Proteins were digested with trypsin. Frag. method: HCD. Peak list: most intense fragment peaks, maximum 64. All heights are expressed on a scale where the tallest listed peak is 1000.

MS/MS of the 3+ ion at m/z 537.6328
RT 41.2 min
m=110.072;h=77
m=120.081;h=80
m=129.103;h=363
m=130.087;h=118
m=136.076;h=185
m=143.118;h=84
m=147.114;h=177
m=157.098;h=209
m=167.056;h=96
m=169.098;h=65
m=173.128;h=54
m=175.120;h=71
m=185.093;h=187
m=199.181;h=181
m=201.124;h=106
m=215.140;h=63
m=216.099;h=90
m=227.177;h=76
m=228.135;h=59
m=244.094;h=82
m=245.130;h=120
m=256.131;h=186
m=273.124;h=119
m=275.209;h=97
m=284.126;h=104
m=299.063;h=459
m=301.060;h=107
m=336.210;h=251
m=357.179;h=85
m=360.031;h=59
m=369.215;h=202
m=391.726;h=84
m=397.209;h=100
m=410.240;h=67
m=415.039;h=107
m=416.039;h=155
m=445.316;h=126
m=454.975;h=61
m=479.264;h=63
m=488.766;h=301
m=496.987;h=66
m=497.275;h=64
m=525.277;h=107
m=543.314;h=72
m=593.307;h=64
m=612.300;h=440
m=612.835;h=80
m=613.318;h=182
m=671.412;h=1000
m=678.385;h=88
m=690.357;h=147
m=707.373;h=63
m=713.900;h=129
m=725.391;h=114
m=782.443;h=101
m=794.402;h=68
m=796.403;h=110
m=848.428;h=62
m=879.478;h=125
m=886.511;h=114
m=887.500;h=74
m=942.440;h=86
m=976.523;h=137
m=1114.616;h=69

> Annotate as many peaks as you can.
147.114 (y1) | 275.209 (y2) | 445.316 (y4) | 671.412 (y6) | 336.210 (y6²⁺) | 886.511 (y8) | 1114.616 (y10) | 678.385 (y12²⁺) | 713.900 (y13²⁺) | 185.093 (b2) | 256.131 (b3) | 369.215 (b4) | 497.275 (b5) | 612.300 (b6) | 725.391 (b7) | 129.103 (y1-H2O) | 130.087 (y1-NH3) | 782.443 (y7-NH3) | 391.726 (y7-NH3²⁺) | 612.835 (y11-H2O²⁺) | 479.264 (b5-H2O) | 707.373 (b7-H2O) | 794.402 (b8-H2O) | 157.098 (a2) | 228.135 (a3) | 169.098 (PA internal) | 173.128 (LS-CO internal) | 201.124 (LS internal) | 216.099 (SQ internal) | 244.094 (QD internal) | 284.126 (PEG internal) | 357.179 (LQD internal) | 397.209 (PEGL internal) | 410.240 (PALQ internal)

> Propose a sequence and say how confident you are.
1) SPALQDLSQPEGLKK | confident

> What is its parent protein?
Methionine synthase (MTR, Q99707), residues 2 to 16.

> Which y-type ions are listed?
y1, y2, y4, y6, y8, y10, y12 and y13.

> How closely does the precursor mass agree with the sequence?
The mass error is +5.6 ppm, as the calculated m/z is 537.6298.

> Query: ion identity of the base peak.
Identity of m/z 671.412: y6 - the last 6 residues (PEGLKK), charge 1+.